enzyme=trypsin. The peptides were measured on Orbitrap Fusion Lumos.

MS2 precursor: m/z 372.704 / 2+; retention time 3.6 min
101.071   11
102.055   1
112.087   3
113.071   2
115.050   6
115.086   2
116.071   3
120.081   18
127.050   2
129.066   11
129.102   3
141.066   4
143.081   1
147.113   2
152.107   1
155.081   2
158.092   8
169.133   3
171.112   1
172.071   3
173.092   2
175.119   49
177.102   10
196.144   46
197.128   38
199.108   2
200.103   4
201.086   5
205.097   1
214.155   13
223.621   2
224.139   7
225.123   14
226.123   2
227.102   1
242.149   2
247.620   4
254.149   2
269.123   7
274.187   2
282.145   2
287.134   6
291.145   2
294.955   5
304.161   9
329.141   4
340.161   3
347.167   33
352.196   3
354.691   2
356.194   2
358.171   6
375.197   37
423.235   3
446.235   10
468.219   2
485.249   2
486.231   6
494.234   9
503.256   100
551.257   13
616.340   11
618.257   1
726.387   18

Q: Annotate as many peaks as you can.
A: 175.119 is y1, 304.161 is y2, 375.197 is y3, 446.235 is y4, 223.621 is y4++, 503.256 is y5, 616.340 is y6, 242.149 is b2, 158.092 is y1-NH3, 287.134 is y2-NH3, 358.171 is y3-NH3, 485.249 is y5-H2O, 486.231 is y5-NH3, 224.139 is b2-H2O, 225.123 is b2-NH3, 282.145 is b3-NH3, 352.196 is b4-H2O, 423.235 is b5-H2O, 101.071 is a1, 214.155 is a2, 115.086 is AA-CO internal, 129.066 is GA internal, 143.081 is AA internal, 171.112 is LG internal, 173.092 is AE-CO internal, 200.103 is GAA internal, 201.086 is AE internal, 102.055 is imm. E, 112.087 is imm. R-NH3

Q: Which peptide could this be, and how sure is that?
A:
1. QLGAAER | high, 99%

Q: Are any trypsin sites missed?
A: No.

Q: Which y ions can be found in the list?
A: y1, y2, y3, y4, y5 and y6.

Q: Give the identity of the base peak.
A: That peak, m/z 503.256, is y5: the last 5 residues (GAAER), charge 1+.